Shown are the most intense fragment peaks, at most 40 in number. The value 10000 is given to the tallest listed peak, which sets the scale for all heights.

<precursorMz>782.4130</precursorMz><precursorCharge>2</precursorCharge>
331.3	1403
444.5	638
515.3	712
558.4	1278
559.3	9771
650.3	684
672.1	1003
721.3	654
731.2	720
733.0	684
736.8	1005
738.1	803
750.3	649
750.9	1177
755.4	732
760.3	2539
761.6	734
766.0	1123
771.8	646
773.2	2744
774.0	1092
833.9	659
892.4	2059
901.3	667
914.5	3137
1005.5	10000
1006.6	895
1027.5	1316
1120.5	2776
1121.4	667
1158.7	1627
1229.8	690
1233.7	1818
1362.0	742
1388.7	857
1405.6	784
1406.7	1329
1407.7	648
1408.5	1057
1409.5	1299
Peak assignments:
  650.3 y5
  721.3 y6
  892.4 y8
  1005.5 y9
  1120.5 y10
  1233.7 y11
  331.3 b1
  444.5 b2
  559.3 b3
  914.5 b7
  1027.5 b8
  1158.7 b9
  1229.8 b10
  773.2 parent-H2O²⁺
  1006.6 y9 isotope
  1121.4 y10 isotope
Best candidate: [+229.1629]-TLDIGNALMAC[+57.0215]R (confidence 0.99)
Mods: a TMT 6/10/11-plex tag on the N-terminus and carbamidomethylation on C11 | Calculated mass: 1562.8112 Da | Mass error: +0.2 ppm | Intensity explained: 64% | Backbone bonds with an ion: 9 of 11 | Observed mass: 1562.811 Da

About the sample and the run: Organisms in this study: Homo sapiens and Mus musculus. The sample: material: sorted blood reticulocytes; method: TMT multiplexed, SPS-MS3 with FAIMS; fraction: BPRP fraction 12. The proteins were cleaved with trypsin. Fragmentation technique: CID. Low-resolution MS/MS; allow 0.5 m/z on fragment masses.